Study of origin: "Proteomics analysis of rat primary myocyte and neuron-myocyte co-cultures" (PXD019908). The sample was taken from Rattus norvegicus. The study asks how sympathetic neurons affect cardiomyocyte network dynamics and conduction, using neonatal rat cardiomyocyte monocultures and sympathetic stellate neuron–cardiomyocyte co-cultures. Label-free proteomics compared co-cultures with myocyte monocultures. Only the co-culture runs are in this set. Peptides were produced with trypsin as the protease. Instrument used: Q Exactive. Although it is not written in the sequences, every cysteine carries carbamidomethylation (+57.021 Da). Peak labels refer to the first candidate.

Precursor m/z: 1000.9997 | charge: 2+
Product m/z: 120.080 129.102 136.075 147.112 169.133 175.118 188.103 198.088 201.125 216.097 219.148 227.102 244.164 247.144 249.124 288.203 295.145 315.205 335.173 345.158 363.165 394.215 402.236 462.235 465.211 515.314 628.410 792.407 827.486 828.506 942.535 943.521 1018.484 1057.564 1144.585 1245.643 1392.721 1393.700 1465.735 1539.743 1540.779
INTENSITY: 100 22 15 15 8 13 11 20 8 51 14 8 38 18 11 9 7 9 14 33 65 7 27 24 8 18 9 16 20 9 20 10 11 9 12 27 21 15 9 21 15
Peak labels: y1+ +K 147.112; y2+ +P 244.164; y3+ +A 315.205; y4+ +S 402.236; y5+ +I 515.314; y6+ +L 628.410; y9+ +GAA 827.486; y10+ +N(deam) 942.535; y11+ +D 1057.564; y12+ +S 1144.585; y13+ +T 1245.643; y14+ +F 1392.721; y15+ +F 1539.743; b2+ +NT 216.097; b3+ +F 363.165; b4+ +V 462.235; y1-H2O+ 129.102; b2-H2O+ 198.088; b3-H2O+ 345.158; a2+ 188.103; a3+ 335.173; internal-IS 201.125; internal-FV-CO 219.148; internal-FV 247.144; internal-TF 249.124; internal-FF 295.145; internal-FVF 394.215; imm. F 120.080
Ranking:
- NTFVFFTSDN(deam)GAALISAPK - 98%
Modifications: deamidation on N10
Elemental formula: C92H137N21O29
Theoretical neutral mass: 1999.9891 Da
Cleavages seen: 15 of 18
Source protein: N-acetylgalactosamine-6-sulfatase (Galns, Q32KJ6)
Residues: 282-300
Species: Rattus norvegicus
Neutral mass: 1999.985 Da
Order not fixed by the main ion series: N1-T2, G11-A13